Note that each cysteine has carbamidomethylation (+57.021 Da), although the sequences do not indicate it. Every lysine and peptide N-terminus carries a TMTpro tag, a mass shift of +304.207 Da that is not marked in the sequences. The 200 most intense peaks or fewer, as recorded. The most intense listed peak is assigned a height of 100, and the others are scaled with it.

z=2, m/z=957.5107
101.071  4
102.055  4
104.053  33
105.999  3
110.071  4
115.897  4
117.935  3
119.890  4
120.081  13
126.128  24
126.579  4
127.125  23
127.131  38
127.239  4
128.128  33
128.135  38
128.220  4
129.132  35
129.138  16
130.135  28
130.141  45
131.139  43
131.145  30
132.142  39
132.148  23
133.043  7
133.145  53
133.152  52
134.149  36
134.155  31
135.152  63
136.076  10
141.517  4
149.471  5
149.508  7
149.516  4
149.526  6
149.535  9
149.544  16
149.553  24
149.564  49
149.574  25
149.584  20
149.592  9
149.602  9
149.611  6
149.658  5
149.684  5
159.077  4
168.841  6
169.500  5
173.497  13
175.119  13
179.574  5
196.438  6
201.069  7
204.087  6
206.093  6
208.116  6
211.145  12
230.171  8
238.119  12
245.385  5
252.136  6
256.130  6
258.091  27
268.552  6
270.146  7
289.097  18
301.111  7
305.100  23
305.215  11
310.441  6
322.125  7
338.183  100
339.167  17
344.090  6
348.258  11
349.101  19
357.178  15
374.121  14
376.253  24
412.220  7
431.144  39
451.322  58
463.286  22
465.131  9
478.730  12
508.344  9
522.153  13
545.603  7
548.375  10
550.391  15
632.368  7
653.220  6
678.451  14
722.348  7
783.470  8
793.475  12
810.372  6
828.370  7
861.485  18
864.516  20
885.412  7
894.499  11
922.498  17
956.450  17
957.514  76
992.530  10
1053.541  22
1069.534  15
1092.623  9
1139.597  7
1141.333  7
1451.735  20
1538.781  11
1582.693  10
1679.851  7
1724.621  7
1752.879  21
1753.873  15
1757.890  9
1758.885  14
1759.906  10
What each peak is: 175.119 = y1; 338.183 = y2; 861.485 = y7; 992.530 = y8; 1139.597 = y9; 1451.735 = y12; 1538.781 = y13; 376.253 = b1; 463.286 = b2; 922.498 = b6; 1053.541 = b7; 348.258 = a1; 894.499 = a6; 957.514 = prec++; 101.071 = Q immonium; 104.053 = M immonium; 120.081 = F immonium; 136.076 = Y immonium; 305.215 = intact tag; 126.128 = reporter; 127.125 = reporter; 127.131 = reporter; 128.128 = reporter; 128.135 = reporter; 129.132 = reporter; 129.138 = reporter; 130.135 = reporter; 130.141 = reporter; 131.139 = reporter; 131.145 = reporter; 132.142 = reporter; 132.148 = reporter; 133.145 = reporter; 133.152 = reporter; 134.149 = reporter; 134.155 = reporter; 135.152 = reporter
What it could be:
* ASPSQFMPLVVDYR (99%)
Modifications: only the fixed ones | Chemical formula: C81[13C]7H137N19[15N]2O24S | Intensity explained: 53% | Cleavages seen: 7 of 13 | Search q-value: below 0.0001 | Taxon: Mus musculus | Measured neutral mass: 1913.007 Da

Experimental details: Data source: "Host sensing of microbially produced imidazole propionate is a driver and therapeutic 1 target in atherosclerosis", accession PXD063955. The sample is from Mus musculus. The proteins underwent trypsin digestion. For these measurements the instrument was Orbitrap Fusion and fragmentation was done by HCD.